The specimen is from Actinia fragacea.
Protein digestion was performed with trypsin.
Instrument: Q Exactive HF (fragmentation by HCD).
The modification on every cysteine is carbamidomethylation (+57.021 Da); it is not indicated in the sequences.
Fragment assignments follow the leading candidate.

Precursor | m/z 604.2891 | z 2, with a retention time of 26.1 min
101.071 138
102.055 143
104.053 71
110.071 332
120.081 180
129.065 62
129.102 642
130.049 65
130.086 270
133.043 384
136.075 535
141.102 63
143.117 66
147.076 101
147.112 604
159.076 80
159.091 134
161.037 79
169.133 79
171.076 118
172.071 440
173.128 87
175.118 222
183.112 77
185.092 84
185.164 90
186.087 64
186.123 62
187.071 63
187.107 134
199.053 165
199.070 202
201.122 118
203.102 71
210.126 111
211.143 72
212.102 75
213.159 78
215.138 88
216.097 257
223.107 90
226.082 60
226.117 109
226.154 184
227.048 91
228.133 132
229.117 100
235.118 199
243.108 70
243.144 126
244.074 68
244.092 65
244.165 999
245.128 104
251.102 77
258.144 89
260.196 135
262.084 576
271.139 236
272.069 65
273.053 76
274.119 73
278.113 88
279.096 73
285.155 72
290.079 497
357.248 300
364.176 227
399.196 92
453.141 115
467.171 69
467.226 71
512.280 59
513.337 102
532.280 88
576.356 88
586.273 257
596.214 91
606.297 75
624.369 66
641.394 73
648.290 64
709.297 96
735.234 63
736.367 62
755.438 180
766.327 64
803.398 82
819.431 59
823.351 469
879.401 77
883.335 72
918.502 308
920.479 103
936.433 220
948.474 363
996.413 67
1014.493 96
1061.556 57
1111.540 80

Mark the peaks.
{"244.165": "y2", "129.102": "y1-H2O", "147.112": "y1", "262.084": "a2", "136.075": "imm(Y)", "290.079": "b2", "133.043": "a1", "918.502": "y8", "357.248": "y3", "130.086": "y1-NH3", "226.154": "y2-H2O", "755.438": "y7", "102.055": "imm(E)", "101.071": "imm(Q)", "453.141": "b3", "513.337": "y5", "399.196": "internal-NQGV", "641.394": "y6", "285.155": "internal-QGV", "624.369": "y6-NH3", "272.069": "b2-H2O", "735.234": "b6-NH3"}

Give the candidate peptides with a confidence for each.
CEYNQGVLPK, 99%

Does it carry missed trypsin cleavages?
No, none.

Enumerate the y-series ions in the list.
y1, y2, y3, y5, y6, y7 and y8.

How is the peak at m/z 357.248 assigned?
m/z: 357.248 | Ion: y3 | Description: the last 3 residues (LPK), charge 1+

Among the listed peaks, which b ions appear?
b2 and b3.